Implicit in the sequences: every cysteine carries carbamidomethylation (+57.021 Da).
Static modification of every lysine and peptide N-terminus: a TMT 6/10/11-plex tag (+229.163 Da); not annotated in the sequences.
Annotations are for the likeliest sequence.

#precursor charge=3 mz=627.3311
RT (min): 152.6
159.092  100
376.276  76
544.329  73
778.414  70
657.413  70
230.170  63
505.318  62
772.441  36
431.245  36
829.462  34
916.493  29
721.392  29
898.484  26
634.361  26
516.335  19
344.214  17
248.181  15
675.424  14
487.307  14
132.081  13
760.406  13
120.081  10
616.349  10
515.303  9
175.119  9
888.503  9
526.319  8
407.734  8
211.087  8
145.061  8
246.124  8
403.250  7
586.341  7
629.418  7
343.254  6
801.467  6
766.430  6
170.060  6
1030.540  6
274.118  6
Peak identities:
mz,ion
145.06,internal GS
159.09,immonium W
230.17,tag ion
246.12,internal SW-CO
274.12,internal SW
344.21,b1
376.28,y1
403.25,a2
431.25,b2
487.31,y2-H2O
505.32,y2
516.34,a3
526.32,b3-H2O
544.33,b3
616.35,y3-H2O
629.42,a4
634.36,y3
657.41,b4
721.39,y4
760.41,y5-H2O
772.44,b5
778.41,y5
801.47,a6
829.46,b6
888.50,a7
898.48,b7-H2O
916.49,b7
Putative IDs:
1. NSLLN[Deamidated]GSWGSEEK (99%)
Molecular formula: C76[13C]8H132N18[15N]2O28 | Precursor mass error: -0.8 ppm | Matched intensity: 88% | Bonds covered: 12 of 12 | Source protein: Galectin-4 (LGALS4, P56470) | Residues: 249-261 | Measured neutral mass: 1878.971 Da | Stretches of unproven order: none

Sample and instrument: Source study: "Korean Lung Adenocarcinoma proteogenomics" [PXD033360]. Sample source (organism): Homo sapiens. Recorded for this sample: material: lung tissue; clinical group: never-smoker lung adenocarcinoma without EGFR or ALK alteration; extract: tryptic peptides, high-pH reversed-phase fraction, global proteome; fraction: 13. Proteolytic enzyme: trypsin. Instrument used: Q Exactive. Fragmentation used: HCD.